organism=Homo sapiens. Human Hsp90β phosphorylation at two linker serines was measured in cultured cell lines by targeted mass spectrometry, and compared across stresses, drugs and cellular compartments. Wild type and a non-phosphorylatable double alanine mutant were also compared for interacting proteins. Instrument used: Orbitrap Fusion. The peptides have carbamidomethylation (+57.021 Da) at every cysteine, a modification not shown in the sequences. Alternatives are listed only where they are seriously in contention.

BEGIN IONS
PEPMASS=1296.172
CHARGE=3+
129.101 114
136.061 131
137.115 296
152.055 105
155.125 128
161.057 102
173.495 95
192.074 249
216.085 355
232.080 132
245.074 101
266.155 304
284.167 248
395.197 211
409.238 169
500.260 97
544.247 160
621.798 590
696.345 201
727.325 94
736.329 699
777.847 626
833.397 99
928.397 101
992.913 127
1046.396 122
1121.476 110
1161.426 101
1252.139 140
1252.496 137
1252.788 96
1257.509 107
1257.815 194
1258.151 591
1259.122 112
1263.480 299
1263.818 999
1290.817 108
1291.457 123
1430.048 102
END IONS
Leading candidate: unknown
Measured neutral mass: 3885.494 Da